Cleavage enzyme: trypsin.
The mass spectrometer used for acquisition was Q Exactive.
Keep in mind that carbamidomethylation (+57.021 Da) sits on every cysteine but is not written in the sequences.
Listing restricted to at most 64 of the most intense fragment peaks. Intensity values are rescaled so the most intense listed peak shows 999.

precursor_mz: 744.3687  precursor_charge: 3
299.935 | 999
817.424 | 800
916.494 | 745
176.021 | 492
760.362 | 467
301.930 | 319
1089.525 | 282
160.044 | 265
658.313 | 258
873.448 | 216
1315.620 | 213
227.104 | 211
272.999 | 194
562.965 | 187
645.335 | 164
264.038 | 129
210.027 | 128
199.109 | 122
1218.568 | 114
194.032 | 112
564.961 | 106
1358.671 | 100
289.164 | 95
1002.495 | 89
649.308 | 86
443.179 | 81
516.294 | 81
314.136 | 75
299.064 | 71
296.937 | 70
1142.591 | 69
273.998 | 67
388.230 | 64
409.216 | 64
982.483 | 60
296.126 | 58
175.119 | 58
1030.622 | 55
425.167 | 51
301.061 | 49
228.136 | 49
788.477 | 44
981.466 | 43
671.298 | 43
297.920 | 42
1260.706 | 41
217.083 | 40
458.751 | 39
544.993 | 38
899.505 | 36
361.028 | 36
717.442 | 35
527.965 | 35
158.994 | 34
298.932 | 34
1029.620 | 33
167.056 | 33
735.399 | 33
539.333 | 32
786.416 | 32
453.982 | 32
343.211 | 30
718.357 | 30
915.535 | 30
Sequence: VSRPVYDVPESEIDEQVNR - 0.99
Modified residues: none | Molecular formula: C95H151N27O35 | Calculated mass: 2230.0866 Da | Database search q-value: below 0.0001 | Measured neutral mass: 2230.084 Da | Stretches of unproven order: V1-R3, P4-V5, Y6-D7
Fragment matches: 175.12 = y1, 199.11 = internal PE-CO, 217.08 = internal ES, 227.10 = internal PE, 228.14 = internal QV, 289.16 = y2, 296.13 = internal PES-H2O, 314.14 = internal PES, 343.21 = b3, 388.23 = y3, 409.22 = b7 2+, 443.18 = internal PESE, 458.75 = b8 2+, 516.29 = y4, 539.33 = b5, 645.34 = y5, 649.31 = y11-H2O 2+, 658.31 = y11 2+, 760.36 = y6, 817.42 = b7, 873.45 = y7, 916.49 = b8, 1002.50 = y8, 1089.53 = y9, 1142.59 = b10, 1218.57 = y10, 1315.62 = y11, 1358.67 = b12